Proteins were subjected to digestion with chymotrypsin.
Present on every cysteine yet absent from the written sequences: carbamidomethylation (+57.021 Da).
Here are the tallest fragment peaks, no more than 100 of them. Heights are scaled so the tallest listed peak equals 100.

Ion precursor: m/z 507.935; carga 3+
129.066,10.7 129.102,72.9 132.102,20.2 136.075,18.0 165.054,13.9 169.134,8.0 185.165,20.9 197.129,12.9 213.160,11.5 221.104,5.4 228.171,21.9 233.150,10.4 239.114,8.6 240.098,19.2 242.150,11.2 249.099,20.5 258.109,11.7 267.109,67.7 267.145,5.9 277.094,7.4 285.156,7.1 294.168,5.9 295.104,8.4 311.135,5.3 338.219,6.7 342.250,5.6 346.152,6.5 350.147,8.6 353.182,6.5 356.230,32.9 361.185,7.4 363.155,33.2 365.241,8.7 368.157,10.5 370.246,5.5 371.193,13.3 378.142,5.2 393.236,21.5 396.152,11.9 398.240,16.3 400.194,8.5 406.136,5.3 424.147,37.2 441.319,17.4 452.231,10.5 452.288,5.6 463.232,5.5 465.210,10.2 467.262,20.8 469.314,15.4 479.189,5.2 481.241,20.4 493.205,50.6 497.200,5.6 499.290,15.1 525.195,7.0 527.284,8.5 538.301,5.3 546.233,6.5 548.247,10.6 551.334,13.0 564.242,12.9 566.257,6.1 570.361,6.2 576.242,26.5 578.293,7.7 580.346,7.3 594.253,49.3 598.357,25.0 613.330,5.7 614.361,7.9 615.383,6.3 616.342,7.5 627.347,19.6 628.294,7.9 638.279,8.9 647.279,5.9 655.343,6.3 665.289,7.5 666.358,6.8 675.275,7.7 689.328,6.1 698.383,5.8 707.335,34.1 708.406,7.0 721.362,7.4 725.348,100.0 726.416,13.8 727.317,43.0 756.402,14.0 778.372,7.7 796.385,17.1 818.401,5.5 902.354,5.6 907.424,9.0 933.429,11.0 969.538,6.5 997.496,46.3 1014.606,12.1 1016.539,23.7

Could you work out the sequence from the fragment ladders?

Precursor: m/z 507.935; charge: 3+; neutral mass: 1520.783 Da.

With water plus a proton (19.018) as the starting point, the y ladder from the C-terminus reads:
y1 132.102: +113.084 = L/I
y2 233.150: +101.048 = T
y(n) 628.294: +395.144 = an unread stretch
y(n) 725.348: +97.054 = P
y(n) 796.385: +71.037 = A
MH+ exceeds the last y ion by 725.41, corresponding to an unread stretch

b ladder as read from the N-terminus, with a proton (1.007) as the base:
b2 228.171: +227.164 = possibly K + V (order not shown)
b3 356.230: +128.059 = Q
b4 469.314: +113.084 = L/I
b5 598.357: +129.043 = E
b6 726.416: +128.059 = Q

Sequence with mass gaps: [gap 227.164]QLEQAP[gap 395.144]TL. I and L are not distinguished.

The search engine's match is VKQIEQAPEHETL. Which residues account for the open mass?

227.164 Da is VK, whose residues add up to 227.163.
395.144 Da is EHE, whose residues add up to 395.144.
The whole peptide comes to 1520.783 Da, against 1520.783 measured.

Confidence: high, 99%
Matched peaks: y6+ = 725.35; internal PEHE = 493.21; internal PEHET = 594.25; y6-H2O+ = 707.34; b3+ = 356.23; b5+ = 598.36; b2+ = 228.17; y4-H2O+ = 481.24; y1+ = 132.10; a4+ = 441.32; y7+ = 796.39; b4+ = 469.31; internal KQIE = 499.29; b6+ = 726.42; internal QIE = 371.19; internal EHE = 396.15; internal HET = 368.16; y2+ = 233.15; y8-NH3+ = 907.42; internal HET-H2O = 350.15; y5+ = 628.29; y7-H2O+ = 778.37; b5-H2O+ = 580.35; b6-H2O+ = 708.41; b3-H2O+ = 338.22; internal QIE-H2O = 353.18; a5+ = 570.36; b4-NH3+ = 452.29; internal EHET = 497.20; internal KQI = 370.25; internal EHE-H2O = 378.14